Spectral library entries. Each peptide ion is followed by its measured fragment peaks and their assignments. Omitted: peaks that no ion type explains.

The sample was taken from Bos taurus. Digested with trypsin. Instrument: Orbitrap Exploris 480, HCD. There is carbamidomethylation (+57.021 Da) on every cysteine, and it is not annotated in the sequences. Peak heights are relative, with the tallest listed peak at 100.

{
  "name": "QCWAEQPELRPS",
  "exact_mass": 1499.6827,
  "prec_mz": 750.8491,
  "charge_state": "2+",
  "mz": [133.04,159.09,201.09,203.10,226.12,227.10,230.13,258.12,261.10,271.09,272.07,289.10,359.20,387.16,418.15,457.16,458.15,472.29,475.18,496.29,528.20,529.19,546.21,601.34,640.80,657.24,675.26,698.38,741.84,785.30,808.43,809.42,826.44,937.48,955.48,1009.49,1026.52,1212.60,1372.63],
  "intensity": [7,57,5,8,4,4,3,7,6,16,14,29,8,6,3,4,29,20,7,8,6,17,3,4,7,6,4,100,49,7,6,13,34,7,48,3,53,60,5],
  "label": ["C(cam) immonium","W immonium","internal AE","y2","internal QP","internal PE","internal WA-CO","internal WA","a2","b2-H2O","b2-NH3","b2","y3","internal WAE","internal CWA","b3-H2O","b3-NH3","y4","b3","internal PELR","b4-H2O","b4-NH3","b4","y5","b10-H2O++","b5-H2O","b5","y6","p-H2O++","b6-H2O","y7-H2O","y7-NH3","y7","y8-H2O","y8","y9-NH3","y9","y10","y11"]
}
Est. probability: 0.99